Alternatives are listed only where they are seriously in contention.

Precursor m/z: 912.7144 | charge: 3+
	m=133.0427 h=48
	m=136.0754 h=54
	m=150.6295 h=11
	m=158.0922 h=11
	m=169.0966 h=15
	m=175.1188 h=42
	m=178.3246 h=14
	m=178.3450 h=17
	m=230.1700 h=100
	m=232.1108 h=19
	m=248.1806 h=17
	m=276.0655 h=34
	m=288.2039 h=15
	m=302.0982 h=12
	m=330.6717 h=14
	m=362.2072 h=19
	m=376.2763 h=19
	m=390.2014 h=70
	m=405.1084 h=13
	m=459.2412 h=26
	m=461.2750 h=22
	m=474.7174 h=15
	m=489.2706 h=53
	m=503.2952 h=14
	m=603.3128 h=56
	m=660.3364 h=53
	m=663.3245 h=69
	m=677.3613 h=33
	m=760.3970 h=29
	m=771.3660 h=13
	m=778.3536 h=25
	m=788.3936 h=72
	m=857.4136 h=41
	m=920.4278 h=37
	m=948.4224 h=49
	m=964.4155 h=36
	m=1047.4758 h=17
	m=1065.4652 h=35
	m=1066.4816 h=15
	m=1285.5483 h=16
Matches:
#1 [TMT6plex]-C[Carbamidomethyl]VNGQC[Carbamidomethyl]VC[Carbamidomethyl]DEGYTGEDC[Carbamidomethyl]SQLR: 99%
PTMs: a TMT 6/10/11-plex tag on the N-terminus, carbamidomethylation on C1, carbamidomethylation on C6, carbamidomethylation on C8 and carbamidomethylation on C17 | Monoisotopic mass: 2735.1247 Da | Intensity explained: 78% | Bond coverage: 14 of 20 | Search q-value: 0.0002 | Source protein: Tenascin (TNC, P24821) | Position in protein: 418-438 | Organism: Homo sapiens | Residues whose order the peaks leave open: V7-E10, G11-Y12, G14-E15, S18-Q19
Peak identities: immonium C(cam) = 133.0427, immonium Y = 136.0754, y1-NH3+ = 158.0922, y1+ = 175.1188, whole tag = 230.1700, internal-C[Carbamidomethyl]D = 276.0655, y2+ = 288.2039, internal-DEG = 302.0982, a1+ = 362.2072, b1+ = 390.2014, internal-C[Carbamidomethyl]DE = 405.1084, a2+ = 461.2750, b2+ = 489.2706, y4+ = 503.2952, b3+ = 603.3128, b4+ = 660.3364, y5+ = 663.3245, a5+ = 760.3970, b5-NH3+ = 771.3660, y6+ = 778.3536, b5+ = 788.3936, a6+ = 920.4278, b6+ = 948.4224, y8+ = 964.4155, y9+ = 1065.4652, y11+ = 1285.5483

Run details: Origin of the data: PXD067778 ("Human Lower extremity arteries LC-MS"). The sample was obtained from Homo sapiens. Conditions of this sample: material: lower extremity artery. Cleaved with trypsin. Acquired on TripleTOF 5600 with HCD.